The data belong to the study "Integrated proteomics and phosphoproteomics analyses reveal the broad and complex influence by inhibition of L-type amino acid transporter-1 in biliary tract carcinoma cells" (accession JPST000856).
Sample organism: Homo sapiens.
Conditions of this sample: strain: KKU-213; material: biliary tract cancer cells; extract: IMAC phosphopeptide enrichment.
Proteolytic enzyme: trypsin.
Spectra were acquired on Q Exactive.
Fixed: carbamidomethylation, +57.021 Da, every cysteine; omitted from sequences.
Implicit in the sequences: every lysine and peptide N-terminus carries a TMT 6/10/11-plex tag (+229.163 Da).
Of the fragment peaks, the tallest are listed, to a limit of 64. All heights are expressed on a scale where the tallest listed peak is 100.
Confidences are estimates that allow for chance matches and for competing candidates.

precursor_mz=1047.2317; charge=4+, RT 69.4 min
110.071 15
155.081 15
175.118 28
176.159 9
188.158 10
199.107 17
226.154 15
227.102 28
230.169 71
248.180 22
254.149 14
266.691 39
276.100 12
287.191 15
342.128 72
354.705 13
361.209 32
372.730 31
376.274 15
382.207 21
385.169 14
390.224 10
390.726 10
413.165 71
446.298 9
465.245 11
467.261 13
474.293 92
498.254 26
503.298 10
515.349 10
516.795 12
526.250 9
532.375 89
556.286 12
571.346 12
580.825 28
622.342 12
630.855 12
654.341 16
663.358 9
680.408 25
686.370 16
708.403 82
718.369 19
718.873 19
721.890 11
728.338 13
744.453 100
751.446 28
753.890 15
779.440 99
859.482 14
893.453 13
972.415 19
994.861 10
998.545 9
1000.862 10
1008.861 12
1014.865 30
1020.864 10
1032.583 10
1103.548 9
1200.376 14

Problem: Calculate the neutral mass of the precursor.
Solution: 4184.898 Da; that is (m/z − 1.00728) times 4.

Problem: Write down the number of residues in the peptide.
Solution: 33 residues in total.

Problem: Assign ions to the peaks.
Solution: immonium H = 110.071, int. PG = 155.081, y1 = 175.118, int. PE-CO = 199.107, int. PE = 227.102, whole tag = 230.169, int. PGV = 254.149, y2²⁺ = 266.691, int. QM(ox) = 276.100, int. PED = 342.128, b4²⁺ = 354.705, b1 = 361.209, y4²⁺ = 372.730, int. PGVQ = 382.207, b5²⁺ = 390.224, int. PEDA = 413.165, a2 = 446.298, b7²⁺ = 467.261, b2 = 474.293, y2-NH3 = 515.349, b8²⁺ = 516.795, int. PEDAI = 526.250, y2 = 532.375, b3 = 571.346, b9²⁺ = 580.825, b10²⁺ = 654.341, a4 = 680.408, b4 = 708.403, b11²⁺ = 718.369, b11²⁺ iso1 = 718.873, y4 = 744.453, a5 = 751.446, b12²⁺ = 753.890, b5 = 779.440, y5 = 859.482, y15-H3PO4²⁺ = 972.415, b8 = 1032.583, y7 = 1103.548

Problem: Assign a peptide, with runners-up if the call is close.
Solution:
* MLPHAPGVQM(ox)QAIPEDAIPEES(ph)GDEDEDDPDKR - confident, 99%

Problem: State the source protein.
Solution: Histone deacetylase 1 (HDAC1, Q13547), residues 372 to 404.